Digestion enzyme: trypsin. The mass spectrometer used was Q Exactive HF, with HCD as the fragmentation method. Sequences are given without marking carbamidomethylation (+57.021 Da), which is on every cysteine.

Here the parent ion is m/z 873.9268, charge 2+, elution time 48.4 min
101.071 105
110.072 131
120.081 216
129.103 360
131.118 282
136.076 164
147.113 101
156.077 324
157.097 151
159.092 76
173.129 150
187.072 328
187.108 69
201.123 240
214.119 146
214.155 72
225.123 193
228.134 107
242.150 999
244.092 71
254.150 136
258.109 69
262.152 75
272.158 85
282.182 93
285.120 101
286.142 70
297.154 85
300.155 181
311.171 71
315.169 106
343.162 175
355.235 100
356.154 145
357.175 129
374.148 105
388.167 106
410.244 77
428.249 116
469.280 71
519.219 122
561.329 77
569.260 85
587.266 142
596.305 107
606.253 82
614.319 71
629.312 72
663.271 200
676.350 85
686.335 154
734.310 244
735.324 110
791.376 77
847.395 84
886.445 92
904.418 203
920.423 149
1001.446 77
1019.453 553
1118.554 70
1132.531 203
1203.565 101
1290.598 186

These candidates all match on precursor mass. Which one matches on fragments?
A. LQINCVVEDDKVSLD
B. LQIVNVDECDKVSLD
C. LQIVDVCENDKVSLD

A, peptide LQINCVVEDDKVSLD. Matched b and y ions stand at 9 for A, 4 for B and 4 for C.

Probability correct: 0.90
Fragment assignments: imm(Q) = 101.071; a2 = 214.155; b2-NH3 = 225.123; b2 = 242.150; b3 = 355.235; int(NCV) = 374.148; int(INC) = 388.167; b4 = 469.280; y5 = 561.329; b5 = 629.312; y6 = 676.350; y7 = 791.376; y8 = 920.423; y10 = 1118.554